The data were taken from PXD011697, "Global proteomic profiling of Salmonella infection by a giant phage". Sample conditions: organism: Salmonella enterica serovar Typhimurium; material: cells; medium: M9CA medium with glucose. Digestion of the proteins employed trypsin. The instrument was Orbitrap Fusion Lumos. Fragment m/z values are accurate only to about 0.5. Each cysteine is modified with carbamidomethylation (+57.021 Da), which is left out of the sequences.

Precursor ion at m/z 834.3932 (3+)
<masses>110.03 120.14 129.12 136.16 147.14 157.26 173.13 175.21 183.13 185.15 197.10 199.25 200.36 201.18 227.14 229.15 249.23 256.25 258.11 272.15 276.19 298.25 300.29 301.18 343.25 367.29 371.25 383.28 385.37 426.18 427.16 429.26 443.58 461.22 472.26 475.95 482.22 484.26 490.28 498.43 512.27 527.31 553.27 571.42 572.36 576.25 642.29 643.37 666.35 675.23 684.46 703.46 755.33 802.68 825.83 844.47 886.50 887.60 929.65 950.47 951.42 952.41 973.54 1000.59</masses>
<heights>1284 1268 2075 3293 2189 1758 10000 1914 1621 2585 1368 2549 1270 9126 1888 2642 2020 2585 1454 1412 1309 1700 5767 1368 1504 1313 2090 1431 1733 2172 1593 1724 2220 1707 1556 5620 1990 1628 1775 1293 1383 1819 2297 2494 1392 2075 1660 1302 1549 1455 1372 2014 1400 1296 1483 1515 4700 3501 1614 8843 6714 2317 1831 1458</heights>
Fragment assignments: y(1) +K = 147.14 | y(2) +E = 276.19 | y(4) +DV = 490.28 | y(8) = 950.47 | y(8)++ = 475.95 | b(2) +SI = 201.18 | b(3) +V = 300.29 | b(4) +E = 429.26 | b(6) +AA = 571.42 | b(7) +L = 684.46 | y(1)-H2O = 129.12 | b(2)-H2O = 183.13 | a(2) = 173.13 | a(3) = 272.15 | Imm-Y = 136.16 | y(8) isotope = 951.42
Best candidate: SIVEAALLDTM(+15.99)YDLPSM(+15.99)EDVEK (0.99)
Elemental formula: C107H173N23O41S2
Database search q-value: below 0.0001
Order taken from the database: S1-I2, L8-L14, P15-E18, D19-V20